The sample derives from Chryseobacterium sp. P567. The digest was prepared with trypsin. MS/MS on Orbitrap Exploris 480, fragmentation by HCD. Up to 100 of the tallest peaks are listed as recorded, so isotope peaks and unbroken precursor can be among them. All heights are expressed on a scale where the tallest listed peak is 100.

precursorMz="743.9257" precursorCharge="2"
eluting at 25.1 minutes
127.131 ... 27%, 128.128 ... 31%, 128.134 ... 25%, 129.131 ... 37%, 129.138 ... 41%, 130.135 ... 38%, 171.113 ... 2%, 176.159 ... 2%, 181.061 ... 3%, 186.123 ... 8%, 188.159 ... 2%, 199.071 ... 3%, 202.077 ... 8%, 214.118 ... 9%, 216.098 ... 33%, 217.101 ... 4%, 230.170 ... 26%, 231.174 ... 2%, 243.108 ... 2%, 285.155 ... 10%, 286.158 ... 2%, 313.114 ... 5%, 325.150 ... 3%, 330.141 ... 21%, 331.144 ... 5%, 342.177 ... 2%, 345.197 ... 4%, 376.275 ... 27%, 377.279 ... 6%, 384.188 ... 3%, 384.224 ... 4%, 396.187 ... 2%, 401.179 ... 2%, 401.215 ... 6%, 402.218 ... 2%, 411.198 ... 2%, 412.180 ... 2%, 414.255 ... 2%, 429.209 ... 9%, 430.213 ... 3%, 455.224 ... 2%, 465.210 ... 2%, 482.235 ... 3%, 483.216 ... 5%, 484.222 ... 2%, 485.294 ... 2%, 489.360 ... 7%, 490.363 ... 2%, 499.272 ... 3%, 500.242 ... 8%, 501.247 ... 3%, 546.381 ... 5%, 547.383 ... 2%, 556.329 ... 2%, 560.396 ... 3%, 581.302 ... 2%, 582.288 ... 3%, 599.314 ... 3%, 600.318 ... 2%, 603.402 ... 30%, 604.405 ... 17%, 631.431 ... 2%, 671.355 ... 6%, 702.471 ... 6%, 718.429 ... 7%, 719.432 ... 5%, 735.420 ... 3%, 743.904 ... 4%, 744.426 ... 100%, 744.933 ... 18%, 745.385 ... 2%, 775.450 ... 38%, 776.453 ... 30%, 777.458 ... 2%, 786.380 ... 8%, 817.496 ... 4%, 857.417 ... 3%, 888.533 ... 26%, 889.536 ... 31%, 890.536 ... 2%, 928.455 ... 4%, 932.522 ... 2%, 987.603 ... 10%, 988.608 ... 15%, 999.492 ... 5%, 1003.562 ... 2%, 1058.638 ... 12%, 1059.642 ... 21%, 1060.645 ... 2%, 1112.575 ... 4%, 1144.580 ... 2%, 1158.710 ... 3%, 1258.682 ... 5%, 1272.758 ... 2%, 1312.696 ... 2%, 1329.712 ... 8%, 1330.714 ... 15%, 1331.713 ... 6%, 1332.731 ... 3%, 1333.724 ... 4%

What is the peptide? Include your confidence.
#1 SQNVAVIGDGGIK[+229.1629] [0.99]

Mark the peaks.
tag reporter = 127.131, tag reporter = 128.128, tag reporter = 128.134, tag reporter = 129.131, tag reporter = 129.138, tag reporter = 130.135, internal-VA = 171.113, internal-NV-CO = 186.123, b2-NH3 = 199.071, internal-NV = 214.118, b2 = 216.098, b2 13C = 217.101, cleaved tag = 230.170, cleaved tag 13C = 231.174, internal-QN = 243.108, internal-NVA = 285.155, internal-NVA 13C = 286.158, b3-NH3 = 313.114, b3 = 330.141, b3 13C = 331.144, internal-QNV = 342.177, y1 = 376.275, y1 13C = 377.279, internal-NVAV = 384.224, a4 = 401.215, a4 13C = 402.218, b4-H2O = 411.198, b4-NH3 = 412.180, b4 = 429.209, b4 13C = 430.213, b5-H2O = 482.235, b5-NH3 = 483.216, b5-NH3 13C = 484.222, y8-H2O^2 = 485.294, y2 = 489.360, y2 13C = 490.363, b5 = 500.242, b5 13C = 501.247, y3 = 546.381, y3 13C = 547.383, b6-H2O = 581.302, b6-NH3 = 582.288, b6 = 599.314, b6 13C = 600.318, y4 = 603.402, y4 13C = 604.405, y5 = 718.429, y5 13C = 719.432, y6 = 775.450, y6 13C = 776.453, y6 13C2 = 777.458, y7 = 888.533, y8 = 987.603, y9 = 1058.638

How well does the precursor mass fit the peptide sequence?
m/z (calc) = 743.9250; error = +1.0 ppm.

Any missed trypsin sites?
Missed cleavages: none.

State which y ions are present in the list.
y1, y2, y3, y4, y5, y6, y7, y8 and y9.

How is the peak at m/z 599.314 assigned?
m/z 599.314 is identified as b6, representing the first 6 residues (SQNVAV), charge 1+.